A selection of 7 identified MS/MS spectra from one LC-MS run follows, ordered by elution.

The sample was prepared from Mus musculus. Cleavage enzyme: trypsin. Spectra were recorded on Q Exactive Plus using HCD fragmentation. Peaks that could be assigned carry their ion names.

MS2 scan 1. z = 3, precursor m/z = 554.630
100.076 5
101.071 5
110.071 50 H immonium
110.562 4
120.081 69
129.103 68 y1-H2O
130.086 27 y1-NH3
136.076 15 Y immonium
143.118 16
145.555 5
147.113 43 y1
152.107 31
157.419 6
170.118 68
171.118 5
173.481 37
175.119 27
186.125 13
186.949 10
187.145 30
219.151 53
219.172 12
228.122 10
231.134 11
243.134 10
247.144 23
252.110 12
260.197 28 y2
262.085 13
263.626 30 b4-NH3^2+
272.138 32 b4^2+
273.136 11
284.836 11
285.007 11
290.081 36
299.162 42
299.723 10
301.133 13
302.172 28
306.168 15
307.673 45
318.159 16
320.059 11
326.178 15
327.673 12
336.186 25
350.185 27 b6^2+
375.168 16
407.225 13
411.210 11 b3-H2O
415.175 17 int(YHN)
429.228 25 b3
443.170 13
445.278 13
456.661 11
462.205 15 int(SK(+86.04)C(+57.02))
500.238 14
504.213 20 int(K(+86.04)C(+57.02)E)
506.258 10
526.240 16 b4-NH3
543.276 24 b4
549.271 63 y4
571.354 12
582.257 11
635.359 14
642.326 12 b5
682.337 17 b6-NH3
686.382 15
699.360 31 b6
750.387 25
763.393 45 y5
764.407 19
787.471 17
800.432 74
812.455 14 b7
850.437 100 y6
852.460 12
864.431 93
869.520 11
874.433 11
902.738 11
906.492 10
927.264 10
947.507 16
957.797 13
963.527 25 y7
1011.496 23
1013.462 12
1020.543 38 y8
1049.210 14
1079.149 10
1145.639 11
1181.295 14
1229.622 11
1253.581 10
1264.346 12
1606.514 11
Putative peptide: KYHNVGLSK(+86.04)C(+57.02)EIK, probability 90%

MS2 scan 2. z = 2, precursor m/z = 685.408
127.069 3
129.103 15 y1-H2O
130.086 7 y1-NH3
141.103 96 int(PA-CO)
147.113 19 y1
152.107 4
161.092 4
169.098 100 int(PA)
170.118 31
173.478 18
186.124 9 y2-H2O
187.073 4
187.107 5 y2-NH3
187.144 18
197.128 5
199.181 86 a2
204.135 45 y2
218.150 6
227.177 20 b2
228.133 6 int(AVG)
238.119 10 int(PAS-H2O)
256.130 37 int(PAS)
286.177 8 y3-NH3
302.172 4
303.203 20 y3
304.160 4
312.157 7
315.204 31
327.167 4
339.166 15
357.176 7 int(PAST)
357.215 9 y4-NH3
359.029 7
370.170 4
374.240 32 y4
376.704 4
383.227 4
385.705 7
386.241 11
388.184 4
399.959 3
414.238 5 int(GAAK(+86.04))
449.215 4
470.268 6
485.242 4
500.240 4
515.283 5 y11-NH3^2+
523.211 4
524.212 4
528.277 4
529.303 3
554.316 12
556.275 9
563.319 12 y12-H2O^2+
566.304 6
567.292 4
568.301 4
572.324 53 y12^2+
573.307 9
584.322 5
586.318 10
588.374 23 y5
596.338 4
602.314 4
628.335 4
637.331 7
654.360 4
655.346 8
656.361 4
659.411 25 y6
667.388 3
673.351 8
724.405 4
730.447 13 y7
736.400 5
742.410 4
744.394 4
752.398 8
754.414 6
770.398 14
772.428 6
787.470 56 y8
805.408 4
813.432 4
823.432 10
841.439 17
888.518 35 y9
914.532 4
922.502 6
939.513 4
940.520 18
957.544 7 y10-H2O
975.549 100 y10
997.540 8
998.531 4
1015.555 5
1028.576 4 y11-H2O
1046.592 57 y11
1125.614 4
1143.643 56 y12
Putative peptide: IIPASTGAAK(+86.04)AVGK, probability 90%

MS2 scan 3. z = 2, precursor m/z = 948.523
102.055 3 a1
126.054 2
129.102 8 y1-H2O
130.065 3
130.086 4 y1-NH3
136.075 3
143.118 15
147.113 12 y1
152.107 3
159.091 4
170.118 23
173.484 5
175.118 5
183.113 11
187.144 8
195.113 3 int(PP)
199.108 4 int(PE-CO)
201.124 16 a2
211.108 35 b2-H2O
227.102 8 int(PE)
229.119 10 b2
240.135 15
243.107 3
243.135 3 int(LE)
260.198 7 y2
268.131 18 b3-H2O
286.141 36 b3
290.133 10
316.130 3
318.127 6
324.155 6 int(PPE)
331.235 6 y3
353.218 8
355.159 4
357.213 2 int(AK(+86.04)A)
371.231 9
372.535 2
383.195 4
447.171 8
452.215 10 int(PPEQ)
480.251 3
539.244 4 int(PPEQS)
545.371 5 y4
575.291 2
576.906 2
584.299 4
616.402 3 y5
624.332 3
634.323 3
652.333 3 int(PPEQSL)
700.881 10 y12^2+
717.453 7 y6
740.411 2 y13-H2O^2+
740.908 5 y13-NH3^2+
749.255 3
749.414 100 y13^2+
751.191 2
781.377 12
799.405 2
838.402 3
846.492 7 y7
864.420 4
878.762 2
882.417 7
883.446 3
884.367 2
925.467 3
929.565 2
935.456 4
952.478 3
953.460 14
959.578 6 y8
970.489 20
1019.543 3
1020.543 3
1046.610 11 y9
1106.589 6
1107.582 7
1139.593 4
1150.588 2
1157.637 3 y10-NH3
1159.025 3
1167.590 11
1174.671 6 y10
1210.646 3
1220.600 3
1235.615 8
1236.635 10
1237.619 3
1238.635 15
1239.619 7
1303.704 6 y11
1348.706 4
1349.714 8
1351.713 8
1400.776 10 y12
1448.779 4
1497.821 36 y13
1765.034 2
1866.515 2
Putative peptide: EVGIPPEQSLETAK(+86.04)AIK, probability 90%

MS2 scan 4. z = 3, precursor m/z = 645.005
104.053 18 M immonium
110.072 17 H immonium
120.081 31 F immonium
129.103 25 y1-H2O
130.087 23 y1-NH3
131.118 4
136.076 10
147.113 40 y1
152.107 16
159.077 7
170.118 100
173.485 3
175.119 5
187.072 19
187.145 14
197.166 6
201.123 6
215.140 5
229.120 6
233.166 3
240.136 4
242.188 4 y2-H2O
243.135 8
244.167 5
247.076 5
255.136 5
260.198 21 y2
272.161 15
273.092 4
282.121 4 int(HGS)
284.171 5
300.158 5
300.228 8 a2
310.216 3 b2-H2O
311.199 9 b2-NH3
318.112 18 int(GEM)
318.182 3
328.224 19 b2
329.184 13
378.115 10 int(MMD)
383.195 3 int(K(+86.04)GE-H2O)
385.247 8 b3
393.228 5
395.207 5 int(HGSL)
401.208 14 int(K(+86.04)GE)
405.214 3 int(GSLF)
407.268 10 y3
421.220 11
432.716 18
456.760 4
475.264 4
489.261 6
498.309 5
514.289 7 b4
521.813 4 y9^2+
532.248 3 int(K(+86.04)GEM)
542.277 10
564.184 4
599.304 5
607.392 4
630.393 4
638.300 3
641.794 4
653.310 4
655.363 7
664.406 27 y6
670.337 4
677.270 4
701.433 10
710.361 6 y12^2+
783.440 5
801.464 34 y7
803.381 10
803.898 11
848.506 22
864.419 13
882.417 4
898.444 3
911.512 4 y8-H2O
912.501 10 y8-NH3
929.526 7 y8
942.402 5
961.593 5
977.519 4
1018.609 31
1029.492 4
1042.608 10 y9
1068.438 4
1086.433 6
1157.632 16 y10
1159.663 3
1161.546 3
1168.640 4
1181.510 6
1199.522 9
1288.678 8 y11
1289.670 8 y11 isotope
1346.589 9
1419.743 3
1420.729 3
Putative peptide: LK(+86.04)GEMMDLQHGSLFLK, probability 90%

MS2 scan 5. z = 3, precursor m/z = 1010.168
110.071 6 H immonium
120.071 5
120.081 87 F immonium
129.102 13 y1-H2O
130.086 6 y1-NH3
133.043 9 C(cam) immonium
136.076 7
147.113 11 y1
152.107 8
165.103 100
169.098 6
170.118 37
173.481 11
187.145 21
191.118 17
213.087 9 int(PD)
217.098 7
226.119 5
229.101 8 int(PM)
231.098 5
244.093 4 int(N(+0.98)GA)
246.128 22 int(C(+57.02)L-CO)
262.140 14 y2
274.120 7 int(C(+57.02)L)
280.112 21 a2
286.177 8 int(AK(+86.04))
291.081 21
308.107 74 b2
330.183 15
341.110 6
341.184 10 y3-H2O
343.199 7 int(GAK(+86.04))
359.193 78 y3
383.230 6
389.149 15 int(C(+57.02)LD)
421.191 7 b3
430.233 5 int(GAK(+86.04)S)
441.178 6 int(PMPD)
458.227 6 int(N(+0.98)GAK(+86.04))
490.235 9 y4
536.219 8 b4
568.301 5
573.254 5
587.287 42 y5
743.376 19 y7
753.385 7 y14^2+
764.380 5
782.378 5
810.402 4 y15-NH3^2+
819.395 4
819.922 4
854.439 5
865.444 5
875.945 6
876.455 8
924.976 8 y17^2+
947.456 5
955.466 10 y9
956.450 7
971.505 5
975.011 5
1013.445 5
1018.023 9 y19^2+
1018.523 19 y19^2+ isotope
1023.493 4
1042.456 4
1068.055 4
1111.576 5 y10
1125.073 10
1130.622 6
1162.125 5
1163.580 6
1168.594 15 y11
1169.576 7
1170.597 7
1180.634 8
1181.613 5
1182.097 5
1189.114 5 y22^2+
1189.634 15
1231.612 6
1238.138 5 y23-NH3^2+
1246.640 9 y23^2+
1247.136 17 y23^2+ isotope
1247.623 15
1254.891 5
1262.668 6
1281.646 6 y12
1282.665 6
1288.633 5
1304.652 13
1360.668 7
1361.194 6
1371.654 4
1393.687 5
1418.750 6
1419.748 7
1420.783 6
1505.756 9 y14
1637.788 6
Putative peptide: FC(+57.02)LDN(+0.98)GAK(+86.04)SVVLMSHLGRPDGVPMPDK as its M+1 isotope, probability 90%

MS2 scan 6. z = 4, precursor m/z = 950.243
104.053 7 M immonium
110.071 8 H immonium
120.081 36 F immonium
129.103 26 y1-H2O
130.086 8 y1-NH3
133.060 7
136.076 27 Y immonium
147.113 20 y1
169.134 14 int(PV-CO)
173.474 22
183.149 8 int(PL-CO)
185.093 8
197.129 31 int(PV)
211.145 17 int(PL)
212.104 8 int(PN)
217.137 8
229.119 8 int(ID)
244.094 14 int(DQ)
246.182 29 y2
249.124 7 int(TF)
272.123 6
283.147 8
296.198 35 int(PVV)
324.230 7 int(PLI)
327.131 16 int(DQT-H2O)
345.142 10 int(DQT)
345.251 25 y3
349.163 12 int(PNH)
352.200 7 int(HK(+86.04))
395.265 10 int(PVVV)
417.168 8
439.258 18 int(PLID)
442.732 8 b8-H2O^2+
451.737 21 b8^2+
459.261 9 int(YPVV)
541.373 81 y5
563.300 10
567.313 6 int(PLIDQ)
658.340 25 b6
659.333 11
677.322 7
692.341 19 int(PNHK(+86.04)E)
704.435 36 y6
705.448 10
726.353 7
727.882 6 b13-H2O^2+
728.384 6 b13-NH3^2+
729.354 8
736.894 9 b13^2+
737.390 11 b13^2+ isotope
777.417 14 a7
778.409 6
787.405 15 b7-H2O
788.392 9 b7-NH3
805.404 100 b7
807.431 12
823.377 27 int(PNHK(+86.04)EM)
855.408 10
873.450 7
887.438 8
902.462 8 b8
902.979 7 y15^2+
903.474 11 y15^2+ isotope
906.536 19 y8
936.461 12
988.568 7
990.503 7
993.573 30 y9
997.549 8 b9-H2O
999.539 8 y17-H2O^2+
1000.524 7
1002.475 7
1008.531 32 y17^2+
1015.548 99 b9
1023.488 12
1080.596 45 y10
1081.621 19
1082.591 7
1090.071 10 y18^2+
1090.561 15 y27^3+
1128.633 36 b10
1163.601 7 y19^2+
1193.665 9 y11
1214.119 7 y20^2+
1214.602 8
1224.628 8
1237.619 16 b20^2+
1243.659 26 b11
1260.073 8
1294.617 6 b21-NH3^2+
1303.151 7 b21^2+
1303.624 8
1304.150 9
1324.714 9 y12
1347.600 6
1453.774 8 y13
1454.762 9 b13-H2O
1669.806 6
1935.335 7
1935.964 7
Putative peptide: KLGTEEFPLIDQTFYPNHK(+86.04)EMLSSTTYPVVVK, probability 90%

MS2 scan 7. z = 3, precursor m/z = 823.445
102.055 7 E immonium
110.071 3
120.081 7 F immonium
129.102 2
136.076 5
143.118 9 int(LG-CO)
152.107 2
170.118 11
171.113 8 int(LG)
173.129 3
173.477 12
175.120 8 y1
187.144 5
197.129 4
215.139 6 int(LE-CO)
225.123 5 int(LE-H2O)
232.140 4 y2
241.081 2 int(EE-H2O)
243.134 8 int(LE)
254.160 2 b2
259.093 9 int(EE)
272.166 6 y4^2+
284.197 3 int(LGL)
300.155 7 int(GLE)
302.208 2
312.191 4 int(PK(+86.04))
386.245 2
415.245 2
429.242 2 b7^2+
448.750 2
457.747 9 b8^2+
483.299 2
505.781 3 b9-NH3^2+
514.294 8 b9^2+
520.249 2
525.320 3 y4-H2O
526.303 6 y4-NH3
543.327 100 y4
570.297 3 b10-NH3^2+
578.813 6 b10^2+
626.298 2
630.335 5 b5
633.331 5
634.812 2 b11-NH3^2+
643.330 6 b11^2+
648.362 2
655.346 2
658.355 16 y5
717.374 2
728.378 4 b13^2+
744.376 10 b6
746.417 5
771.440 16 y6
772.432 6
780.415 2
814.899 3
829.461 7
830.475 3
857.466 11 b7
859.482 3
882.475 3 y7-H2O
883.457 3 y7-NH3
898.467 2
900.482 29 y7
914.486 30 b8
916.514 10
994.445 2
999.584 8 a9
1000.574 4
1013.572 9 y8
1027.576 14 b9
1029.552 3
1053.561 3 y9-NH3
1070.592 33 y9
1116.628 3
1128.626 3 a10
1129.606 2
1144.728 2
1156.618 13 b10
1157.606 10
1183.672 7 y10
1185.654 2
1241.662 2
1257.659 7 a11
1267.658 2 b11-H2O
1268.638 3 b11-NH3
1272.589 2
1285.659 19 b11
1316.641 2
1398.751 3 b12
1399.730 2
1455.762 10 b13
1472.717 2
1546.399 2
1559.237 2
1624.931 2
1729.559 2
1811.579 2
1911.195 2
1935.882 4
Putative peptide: RPFTQNLGLEELGIELDPK(+86.04)GR, probability 90%